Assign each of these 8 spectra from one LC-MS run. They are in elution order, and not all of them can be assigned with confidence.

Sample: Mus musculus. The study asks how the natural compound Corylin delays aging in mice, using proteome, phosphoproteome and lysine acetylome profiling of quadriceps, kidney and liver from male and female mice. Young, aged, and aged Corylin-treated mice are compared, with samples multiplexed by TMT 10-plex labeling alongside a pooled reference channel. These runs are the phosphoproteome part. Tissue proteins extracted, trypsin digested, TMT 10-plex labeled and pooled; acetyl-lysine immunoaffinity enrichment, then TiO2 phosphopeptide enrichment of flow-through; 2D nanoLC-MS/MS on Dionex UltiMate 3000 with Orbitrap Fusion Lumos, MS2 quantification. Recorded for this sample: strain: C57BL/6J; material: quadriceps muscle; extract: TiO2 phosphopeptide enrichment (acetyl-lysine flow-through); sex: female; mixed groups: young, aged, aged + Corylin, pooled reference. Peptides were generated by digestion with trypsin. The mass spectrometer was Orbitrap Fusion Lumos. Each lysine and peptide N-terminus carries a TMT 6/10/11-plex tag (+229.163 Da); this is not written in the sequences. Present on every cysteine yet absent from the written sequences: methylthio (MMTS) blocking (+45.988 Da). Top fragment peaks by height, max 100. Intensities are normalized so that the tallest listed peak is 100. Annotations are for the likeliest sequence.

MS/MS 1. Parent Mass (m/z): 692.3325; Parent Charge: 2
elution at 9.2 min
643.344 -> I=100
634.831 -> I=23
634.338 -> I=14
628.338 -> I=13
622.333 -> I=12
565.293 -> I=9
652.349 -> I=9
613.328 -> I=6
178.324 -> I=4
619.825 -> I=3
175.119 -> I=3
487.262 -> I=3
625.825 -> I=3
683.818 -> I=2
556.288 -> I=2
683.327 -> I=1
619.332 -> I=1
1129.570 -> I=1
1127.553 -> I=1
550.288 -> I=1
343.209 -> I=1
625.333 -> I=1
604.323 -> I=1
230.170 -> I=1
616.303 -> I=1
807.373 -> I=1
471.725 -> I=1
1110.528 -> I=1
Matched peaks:
* 175.119 = y1
* 230.170 = cleaved tag
* 343.209 = y3
* 487.262 = y5
* 556.288 = b10-H3PO4(2+)
* 616.303 = y6
* 643.344 = prec-H3PO4(2+)
* 683.327 = prec-H2O(2+)
* 683.818 = prec-NH3(2+)
Ranked matches:
1. GAS(+79.97)SREGSPAR (45%)
2. GASS(+79.97)REGSPAR (40%)
Localization is not certain.

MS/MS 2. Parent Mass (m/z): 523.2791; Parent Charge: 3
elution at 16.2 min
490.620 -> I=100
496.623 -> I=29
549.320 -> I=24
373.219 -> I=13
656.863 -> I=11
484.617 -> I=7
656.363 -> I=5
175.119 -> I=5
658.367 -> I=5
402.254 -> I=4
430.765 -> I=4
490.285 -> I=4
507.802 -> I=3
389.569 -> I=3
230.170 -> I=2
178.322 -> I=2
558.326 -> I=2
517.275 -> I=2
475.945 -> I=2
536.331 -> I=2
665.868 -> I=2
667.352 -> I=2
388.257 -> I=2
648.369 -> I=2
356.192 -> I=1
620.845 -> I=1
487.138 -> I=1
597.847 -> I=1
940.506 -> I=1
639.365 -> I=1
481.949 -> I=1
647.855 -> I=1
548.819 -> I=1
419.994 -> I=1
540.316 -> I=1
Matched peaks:
* 175.119 = y1
* 230.170 = cleaved tag
* 356.192 = y3-NH3
* 373.219 = y3
* 402.254 = b3(2+)
* 430.765 = b4(2+)
* 490.620 = prec-H3PO4(3+)
* 507.802 = b6(2+)
* 517.275 = prec-H2O(3+)
* 549.320 = b7-H3PO4(2+)
* 597.847 = b8-H3PO4(2+)
* 648.369 = b9-H3PO4(2+)
* 667.352 = y7-H3PO4
Ranked matches:
1. SKEGPGT(+79.97)PTR (99%)

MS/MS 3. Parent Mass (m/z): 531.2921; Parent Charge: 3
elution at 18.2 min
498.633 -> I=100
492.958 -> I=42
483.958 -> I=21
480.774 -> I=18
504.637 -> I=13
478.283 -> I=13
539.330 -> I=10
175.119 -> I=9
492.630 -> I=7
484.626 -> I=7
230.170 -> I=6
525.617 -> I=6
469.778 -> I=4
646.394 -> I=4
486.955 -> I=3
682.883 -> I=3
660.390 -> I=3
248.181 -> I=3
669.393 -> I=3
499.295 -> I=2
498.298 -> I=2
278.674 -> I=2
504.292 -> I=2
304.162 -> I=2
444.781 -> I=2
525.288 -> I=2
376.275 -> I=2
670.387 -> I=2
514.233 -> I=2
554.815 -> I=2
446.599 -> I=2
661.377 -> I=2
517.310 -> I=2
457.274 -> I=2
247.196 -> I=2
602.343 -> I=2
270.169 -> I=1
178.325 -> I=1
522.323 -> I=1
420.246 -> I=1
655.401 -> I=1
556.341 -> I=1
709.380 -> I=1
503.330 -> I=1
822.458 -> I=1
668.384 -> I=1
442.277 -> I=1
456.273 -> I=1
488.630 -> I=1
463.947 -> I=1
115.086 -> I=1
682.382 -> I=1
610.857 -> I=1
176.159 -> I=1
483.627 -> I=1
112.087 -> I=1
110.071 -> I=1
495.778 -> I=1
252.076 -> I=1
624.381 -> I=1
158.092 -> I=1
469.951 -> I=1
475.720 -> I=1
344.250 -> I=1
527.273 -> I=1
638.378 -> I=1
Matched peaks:
* 112.087 = imm. R-NH3
* 158.092 = y1-NH3
* 175.119 = y1
* 230.170 = cleaved tag
* 270.169 = y5(2+)
* 278.674 = b3-H3PO4(2+)
* 420.246 = y8(2+)
* 442.277 = y4
* 469.778 = y9(2+)
* 478.283 = b7-H3PO4(2+)
* 498.633 = prec-H3PO4(3+)
* 504.292 = y10-H3PO4(2+)
* 525.288 = prec-H2O(3+)
* 525.617 = prec-NH3(3+)
* 527.273 = b7(2+)
* 539.330 = y5
* 554.815 = y11-H3PO4(2+)
* 556.341 = b3-H3PO4
* 610.857 = b10-H3PO4(2+)
* 660.390 = b11-H3PO4(2+)
* 709.380 = b11(2+)
* 822.458 = y8-NH3
Ranked matches:
1. RTS(+79.97)VGSRPPAVR (90%)
2. RT(+79.97)SVGSRPPAVR (10%)
Localization is not certain.

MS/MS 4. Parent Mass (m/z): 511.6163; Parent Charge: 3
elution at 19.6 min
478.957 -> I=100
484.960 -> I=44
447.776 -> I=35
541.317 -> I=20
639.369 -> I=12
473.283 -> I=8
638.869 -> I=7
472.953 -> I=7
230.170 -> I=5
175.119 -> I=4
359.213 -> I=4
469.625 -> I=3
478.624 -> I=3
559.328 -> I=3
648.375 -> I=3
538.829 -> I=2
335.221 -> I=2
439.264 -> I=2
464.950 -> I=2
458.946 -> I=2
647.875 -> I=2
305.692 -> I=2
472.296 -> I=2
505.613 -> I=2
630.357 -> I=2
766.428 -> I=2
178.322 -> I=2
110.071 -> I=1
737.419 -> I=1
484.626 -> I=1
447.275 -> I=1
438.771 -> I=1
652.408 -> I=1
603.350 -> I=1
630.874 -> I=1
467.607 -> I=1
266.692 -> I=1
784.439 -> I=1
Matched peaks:
* 110.071 = imm. H
* 175.119 = y1
* 230.170 = cleaved tag
* 266.692 = y2(2+)
* 335.221 = y3(2+)
* 359.213 = b1
* 439.264 = y5-NH3(2+)
* 447.776 = y5(2+)
* 472.296 = b2
* 478.957 = prec-H3PO4(3+)
* 505.613 = prec-H2O(3+)
* 538.829 = y7-H3PO4(2+)
* 541.317 = b3-H3PO4
* 630.874 = b7-H3PO4(2+)
* 652.408 = y3-NH3
* 766.428 = b5-H3PO4
Ranked matches:
1. ELS(+79.97)PQHKR (99%)

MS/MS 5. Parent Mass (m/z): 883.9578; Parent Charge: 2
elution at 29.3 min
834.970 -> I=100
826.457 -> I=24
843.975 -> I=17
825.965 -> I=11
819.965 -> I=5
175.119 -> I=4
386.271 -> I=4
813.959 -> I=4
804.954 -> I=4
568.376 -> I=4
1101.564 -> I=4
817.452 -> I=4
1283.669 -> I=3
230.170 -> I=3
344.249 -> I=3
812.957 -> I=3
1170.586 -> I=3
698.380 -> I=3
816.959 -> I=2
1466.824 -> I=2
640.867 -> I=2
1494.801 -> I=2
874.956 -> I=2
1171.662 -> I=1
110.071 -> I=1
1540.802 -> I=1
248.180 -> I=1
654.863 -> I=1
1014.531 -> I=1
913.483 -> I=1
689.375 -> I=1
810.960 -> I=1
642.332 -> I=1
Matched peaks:
* 110.071 = imm. H
* 175.119 = y1
* 230.170 = cleaved tag
* 386.271 = b1
* 568.376 = b3-H3PO4
* 642.332 = y6
* 654.863 = b11-H3PO4(2+)
* 698.380 = b12-H3PO4(2+)
* 826.457 = y8
* 834.970 = prec-H3PO4(2+)
* 874.956 = prec-H2O(2+)
* 913.483 = y9
* 1014.531 = y10
* 1101.564 = y11
* 1170.586 = y12-H3PO4
* 1171.662 = b10-H3PO4
* 1283.669 = y13-H3PO4
Ranked matches:
1. RLS(+79.97)STSLASGHSVR (95%)

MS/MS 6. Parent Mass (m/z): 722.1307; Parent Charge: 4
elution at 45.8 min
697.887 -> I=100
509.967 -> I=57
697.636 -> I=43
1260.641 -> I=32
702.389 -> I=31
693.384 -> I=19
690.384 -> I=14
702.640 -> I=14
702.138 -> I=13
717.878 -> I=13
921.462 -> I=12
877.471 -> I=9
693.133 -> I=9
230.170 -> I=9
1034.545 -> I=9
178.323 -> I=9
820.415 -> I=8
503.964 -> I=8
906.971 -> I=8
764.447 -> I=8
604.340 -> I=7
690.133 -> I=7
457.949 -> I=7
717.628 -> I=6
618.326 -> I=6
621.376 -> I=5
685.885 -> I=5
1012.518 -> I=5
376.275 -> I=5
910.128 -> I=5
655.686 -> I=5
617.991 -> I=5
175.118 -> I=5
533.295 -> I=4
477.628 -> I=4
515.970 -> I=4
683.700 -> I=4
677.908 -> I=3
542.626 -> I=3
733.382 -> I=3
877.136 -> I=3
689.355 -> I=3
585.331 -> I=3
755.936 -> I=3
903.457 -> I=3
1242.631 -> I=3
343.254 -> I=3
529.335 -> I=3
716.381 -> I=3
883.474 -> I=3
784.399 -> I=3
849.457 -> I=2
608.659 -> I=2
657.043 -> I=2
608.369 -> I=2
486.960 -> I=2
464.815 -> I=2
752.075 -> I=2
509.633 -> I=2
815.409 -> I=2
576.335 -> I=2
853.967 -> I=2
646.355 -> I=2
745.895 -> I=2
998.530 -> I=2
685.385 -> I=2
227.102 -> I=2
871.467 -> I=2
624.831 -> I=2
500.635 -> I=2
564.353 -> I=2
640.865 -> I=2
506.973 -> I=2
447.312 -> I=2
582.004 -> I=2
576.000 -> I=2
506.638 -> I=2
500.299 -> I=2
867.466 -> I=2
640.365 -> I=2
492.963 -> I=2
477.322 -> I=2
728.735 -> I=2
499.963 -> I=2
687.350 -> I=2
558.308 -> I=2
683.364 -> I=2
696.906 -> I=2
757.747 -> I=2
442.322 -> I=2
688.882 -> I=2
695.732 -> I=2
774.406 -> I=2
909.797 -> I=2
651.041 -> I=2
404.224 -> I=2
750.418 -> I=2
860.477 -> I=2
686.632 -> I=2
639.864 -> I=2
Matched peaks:
* 175.118 = y1
* 230.170 = cleaved tag
* 343.254 = b1
* 404.224 = y3
* 442.322 = b2
* 457.949 = b8(3+)
* 464.815 = b4(2+)
* 486.960 = b9(3+)
* 529.335 = b5(2+)
* 542.626 = b10(3+)
* 604.340 = y5
* 608.369 = b7(2+)
* 617.991 = b12(3+)
* 618.326 = b12(3+) isotope
* 655.686 = b13(3+)
* 677.908 = b8-NH3(2+)
* 697.636 = prec-H3PO4(4+)
* 697.887 = prec-H3PO4(4+) isotope
* 717.628 = prec-H2O(4+)
* 717.878 = prec-NH3(4+)
* 733.382 = y6
* 764.447 = b10-H3PO4(2+)
* 820.415 = y7
* 903.457 = y8-H2O
* 921.462 = y8
* 1034.545 = y9
* 1242.631 = y11-H2O
* 1260.641 = y11
Ranked matches:
1. LVKEESARSS(+79.97)PELTSESLTQR (85%)
2. LVKEESARS(+79.97)SPELTSESLTQR (10%)
Localization is not certain.

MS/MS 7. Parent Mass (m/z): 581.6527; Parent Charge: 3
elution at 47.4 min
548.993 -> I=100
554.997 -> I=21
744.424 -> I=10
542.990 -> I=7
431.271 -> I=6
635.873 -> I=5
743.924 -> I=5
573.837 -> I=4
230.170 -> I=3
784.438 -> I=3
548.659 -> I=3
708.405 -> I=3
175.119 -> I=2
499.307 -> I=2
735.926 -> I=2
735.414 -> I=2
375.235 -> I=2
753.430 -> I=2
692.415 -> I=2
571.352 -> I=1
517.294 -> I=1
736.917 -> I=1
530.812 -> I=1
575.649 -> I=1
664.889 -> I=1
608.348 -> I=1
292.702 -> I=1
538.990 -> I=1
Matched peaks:
* 175.119 = y1
* 230.170 = cleaved tag
* 375.235 = y3
* 431.271 = y5(2+)
* 499.307 = b3-H3PO4
* 517.294 = y7(2+)
* 548.993 = prec-H3PO4(3+)
* 571.352 = b7-H3PO4(2+)
* 573.837 = y8(2+)
* 575.649 = prec-H2O(3+)
* 608.348 = y9-H3PO4(2+)
* 635.873 = b8-H3PO4(2+)
* 664.889 = y10-H3PO4(2+)
* 692.415 = b9-H3PO4(2+)
* 735.926 = b10-H3PO4(2+)
* 784.438 = b6-H3PO4
Ranked matches:
1. SLS(+79.97)LGDKEISR (98%)

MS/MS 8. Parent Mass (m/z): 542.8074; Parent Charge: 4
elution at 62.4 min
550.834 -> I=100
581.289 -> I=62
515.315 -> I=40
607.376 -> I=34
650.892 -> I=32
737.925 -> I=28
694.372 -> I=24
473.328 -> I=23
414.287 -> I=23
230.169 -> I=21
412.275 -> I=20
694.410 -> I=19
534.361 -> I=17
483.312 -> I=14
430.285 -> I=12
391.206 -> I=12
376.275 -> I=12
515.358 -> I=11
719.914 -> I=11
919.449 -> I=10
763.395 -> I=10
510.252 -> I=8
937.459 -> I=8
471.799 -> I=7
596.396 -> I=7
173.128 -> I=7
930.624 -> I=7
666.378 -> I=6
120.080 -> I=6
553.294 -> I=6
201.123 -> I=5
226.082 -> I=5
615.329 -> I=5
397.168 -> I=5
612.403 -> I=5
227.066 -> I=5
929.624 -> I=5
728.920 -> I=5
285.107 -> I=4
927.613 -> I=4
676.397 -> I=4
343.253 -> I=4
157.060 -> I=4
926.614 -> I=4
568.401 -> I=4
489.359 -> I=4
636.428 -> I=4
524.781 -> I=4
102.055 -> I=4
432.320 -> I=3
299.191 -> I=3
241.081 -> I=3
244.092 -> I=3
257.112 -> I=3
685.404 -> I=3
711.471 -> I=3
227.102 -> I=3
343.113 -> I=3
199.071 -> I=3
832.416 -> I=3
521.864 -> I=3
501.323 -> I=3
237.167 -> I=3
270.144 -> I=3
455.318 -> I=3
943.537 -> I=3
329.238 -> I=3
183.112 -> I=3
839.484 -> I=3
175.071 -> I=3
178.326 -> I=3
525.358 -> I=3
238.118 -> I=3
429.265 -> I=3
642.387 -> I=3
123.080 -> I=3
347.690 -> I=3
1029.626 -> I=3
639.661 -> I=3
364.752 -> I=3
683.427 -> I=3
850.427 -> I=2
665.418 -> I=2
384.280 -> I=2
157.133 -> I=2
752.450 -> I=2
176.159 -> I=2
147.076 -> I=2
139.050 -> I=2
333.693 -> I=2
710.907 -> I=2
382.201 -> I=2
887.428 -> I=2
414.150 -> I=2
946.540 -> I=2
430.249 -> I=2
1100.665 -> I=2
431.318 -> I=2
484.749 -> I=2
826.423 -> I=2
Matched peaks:
* 147.076 = internal-SS-CO
* 157.060 = internal-SS-H2O
* 173.128 = internal-IS-CO
* 175.071 = internal-SS
* 183.112 = internal-IS-H2O
* 201.123 = internal-IS
* 230.169 = cleaved tag
* 237.167 = y2(2+)
* 364.752 = y4(2+)
* 376.275 = y1
* 397.168 = b1
* 412.275 = b2-H3PO4
* 414.287 = y5(2+)
* 455.318 = y2-H2O
* 471.799 = y6(2+)
* 473.328 = y2
* 483.312 = b3-H3PO4
* 510.252 = b2
* 515.315 = y7(2+)
* 550.834 = y8(2+)
* 553.294 = a3
* 581.289 = b3
* 596.396 = b4-H3PO4
* 607.376 = y9(2+)
* 612.403 = y3-NH3
* 650.892 = y10(2+)
* 666.378 = a4
* 683.427 = b5-H3PO4
* 685.404 = y11-H2O(2+)
* 694.372 = b4
* 694.410 = y11(2+)
* 711.471 = y4-NH3
* 728.920 = y12-H2O(2+)
* 737.925 = y12(2+)
* 763.395 = b5-H2O
* 850.427 = b6-H2O
* 937.459 = b7-H2O
* 1029.626 = y7
* 1100.665 = y8
Ranked matches:
1. S(+79.97)LAISSSLASDVVRPK (99%)